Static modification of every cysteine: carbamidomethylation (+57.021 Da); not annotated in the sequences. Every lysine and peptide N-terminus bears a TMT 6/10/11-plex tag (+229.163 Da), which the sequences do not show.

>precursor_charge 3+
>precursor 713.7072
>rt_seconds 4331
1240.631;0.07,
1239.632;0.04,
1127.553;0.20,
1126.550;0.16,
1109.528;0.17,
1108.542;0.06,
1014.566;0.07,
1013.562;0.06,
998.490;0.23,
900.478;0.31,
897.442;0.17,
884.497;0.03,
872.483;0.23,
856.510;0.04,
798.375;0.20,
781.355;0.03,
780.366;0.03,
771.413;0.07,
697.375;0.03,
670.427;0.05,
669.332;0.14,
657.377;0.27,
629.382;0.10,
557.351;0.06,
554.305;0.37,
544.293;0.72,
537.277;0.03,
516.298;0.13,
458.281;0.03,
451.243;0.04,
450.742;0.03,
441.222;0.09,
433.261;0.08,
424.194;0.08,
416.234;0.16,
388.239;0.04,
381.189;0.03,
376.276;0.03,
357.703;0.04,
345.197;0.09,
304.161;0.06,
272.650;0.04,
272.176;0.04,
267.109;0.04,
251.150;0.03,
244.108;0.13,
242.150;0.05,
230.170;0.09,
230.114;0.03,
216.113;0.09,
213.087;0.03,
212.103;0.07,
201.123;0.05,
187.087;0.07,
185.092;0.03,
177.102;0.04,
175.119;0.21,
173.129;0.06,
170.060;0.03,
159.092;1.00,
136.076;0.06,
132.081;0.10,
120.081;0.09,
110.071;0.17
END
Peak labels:
110.071: imm H
159.092: imm W
173.129: internal TV-CO
175.119: y1
201.123: internal TV
212.103: internal QT-H2O
216.113: internal GW-CO
230.114: internal QT
230.170: tag ion
242.150: internal QI
244.108: internal GW
251.150: internal LH
267.109: internal HE
304.161: y2
345.197: b1
388.239: a2
416.234: b2
424.194: y3-NH3
441.222: y3
516.298: a3
537.277: y4-NH3
544.293: b3
554.305: y4
629.382: a4
657.377: b4
669.332: y5
697.375: b5-NH3
780.366: y6-H2O
781.355: y6-NH3
798.375: y6
872.483: a6
897.442: y7
900.478: b6
998.490: y8
1013.562: b7
1014.566: b7 iso1
1108.542: y9-H2O
1109.528: y9-NH3
1126.550: y9
1127.553: y9 iso1
1239.632: y10
Ranked matches:
1. DAQIGWIQTVEDLHER (confidence 0.99)
Modified residues: only the fixed ones
Molecular formula: C91[13C]4H148N25[15N]O30
Calculated monoisotopic mass: 2138.0959 Da
Matched intensity: 85%
Cleavages seen: 14 of 15
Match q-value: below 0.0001
Residues the ladder does not order: G5-W6

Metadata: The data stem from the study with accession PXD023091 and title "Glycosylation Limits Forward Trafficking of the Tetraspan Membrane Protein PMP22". Sample organism: Homo sapiens. Sample details: strain: HEK293; material: cell lysate; treatment: anti-myc co-immunoprecipitation (PMP22 bait); extract: anti-myc immunoprecipitate; method: TMT 6-plex, MudPIT LC-MS/MS. Peptides were generated by digestion with trypsin. The data were collected using HCD fragmentation.